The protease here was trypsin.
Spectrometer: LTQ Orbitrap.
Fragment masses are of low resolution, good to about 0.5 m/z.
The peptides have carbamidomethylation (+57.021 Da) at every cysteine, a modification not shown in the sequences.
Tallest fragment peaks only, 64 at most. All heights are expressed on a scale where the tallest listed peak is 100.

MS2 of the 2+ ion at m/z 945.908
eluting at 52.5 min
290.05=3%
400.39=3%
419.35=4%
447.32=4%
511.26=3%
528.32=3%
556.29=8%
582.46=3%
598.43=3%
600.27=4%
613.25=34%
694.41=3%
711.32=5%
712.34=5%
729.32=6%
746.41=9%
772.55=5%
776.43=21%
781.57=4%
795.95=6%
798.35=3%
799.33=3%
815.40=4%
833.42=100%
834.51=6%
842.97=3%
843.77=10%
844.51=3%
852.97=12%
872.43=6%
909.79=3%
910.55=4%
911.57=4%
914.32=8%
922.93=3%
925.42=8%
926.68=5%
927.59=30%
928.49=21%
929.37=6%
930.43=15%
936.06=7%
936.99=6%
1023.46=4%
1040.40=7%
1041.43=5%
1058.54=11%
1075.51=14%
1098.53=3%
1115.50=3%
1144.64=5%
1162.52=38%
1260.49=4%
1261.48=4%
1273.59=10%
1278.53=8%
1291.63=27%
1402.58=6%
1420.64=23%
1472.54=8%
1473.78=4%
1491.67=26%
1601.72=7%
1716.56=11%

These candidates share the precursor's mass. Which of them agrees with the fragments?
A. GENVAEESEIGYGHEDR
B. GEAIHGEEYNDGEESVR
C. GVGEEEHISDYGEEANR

A

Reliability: secure
Explained peaks: [(290.05, "y2"), (419.35, "y3"), (556.29, "y4"), (600.27, "b6"), (613.25, "y5"), (711.32, "b7-H2O"), (712.34, "b7-NH3"), (729.32, "b7"), (746.41, "y13++"), (776.43, "y6"), (795.95, "y14++"), (798.35, "b8-H2O"), (799.33, "b8-NH3"), (815.40, "y7-H2O"), (833.42, "y7"), (834.51, "y7 iso1"), (852.97, "y15++"), (1040.40, "b10-H2O"), (1058.54, "b10"), (1075.51, "y9"), (1098.53, "b11-NH3"), (1115.50, "b11"), (1144.64, "y10-H2O"), (1162.52, "y10"), (1260.49, "b12-H2O"), (1273.59, "y11-H2O"), (1278.53, "b12"), (1291.63, "y11"), (1402.58, "y12-H2O"), (1420.64, "y12"), (1472.54, "b14"), (1491.67, "y13"), (1601.72, "b15"), (1716.56, "b16")]